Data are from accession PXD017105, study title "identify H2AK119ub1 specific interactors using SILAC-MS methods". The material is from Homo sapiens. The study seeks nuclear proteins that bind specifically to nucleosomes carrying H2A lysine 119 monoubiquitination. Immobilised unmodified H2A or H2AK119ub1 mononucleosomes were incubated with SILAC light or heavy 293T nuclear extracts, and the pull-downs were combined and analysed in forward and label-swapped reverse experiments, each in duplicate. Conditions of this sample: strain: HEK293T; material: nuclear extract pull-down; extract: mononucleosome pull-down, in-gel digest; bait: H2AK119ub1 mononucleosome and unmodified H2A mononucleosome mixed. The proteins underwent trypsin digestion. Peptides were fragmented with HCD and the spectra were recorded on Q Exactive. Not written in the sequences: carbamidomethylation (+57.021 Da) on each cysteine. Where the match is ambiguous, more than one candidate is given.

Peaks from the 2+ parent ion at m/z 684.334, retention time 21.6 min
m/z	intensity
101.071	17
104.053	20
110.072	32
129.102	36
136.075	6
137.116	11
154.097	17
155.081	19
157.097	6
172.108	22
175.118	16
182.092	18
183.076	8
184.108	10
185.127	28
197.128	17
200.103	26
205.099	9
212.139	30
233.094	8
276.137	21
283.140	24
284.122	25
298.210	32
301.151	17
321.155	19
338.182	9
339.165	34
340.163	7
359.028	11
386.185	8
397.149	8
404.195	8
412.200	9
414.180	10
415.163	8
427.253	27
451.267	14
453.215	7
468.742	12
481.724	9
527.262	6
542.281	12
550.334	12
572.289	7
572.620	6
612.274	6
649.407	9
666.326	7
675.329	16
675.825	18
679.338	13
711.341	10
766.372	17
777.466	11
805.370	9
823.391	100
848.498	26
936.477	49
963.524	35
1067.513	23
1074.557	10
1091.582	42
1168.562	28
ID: QATMLGSHDELR(+10.01)
Confidence: 0.99
Modifications: a heavy SILAC label on R12
Formula: C49[13C]6H92N14[15N]4O20S
Monoisotopic mass: 1366.6539 Da
Protein: DNA-directed RNA polymerase I subunit RPA1 (POLR1A, O95602)
Neutral mass: 1366.653 Da
Labelled peaks: 101.071 a1, 104.053 imm. M, 110.072 imm. H, 172.108 a2, 182.092 b2-H2O, 183.076 b2-NH3, 185.127 y1, 200.103 b2, 205.099 int. TM-CO, 233.094 int. TM, 283.140 b3-H2O, 284.122 b3-NH3, 298.210 y2, 301.151 b3, 397.149 int. GSHD, 412.200 y7 2+, 414.180 b4-H2O, 415.163 b4-NH3, 427.253 y3, 468.742 y8 2+, 527.262 b5-H2O, 542.281 y4, 675.329 p-H2O 2+, 675.825 p-NH3 2+, 679.338 y5, 766.372 y6, 823.391 y7, 936.477 y8, 1067.513 y9, 1168.562 y10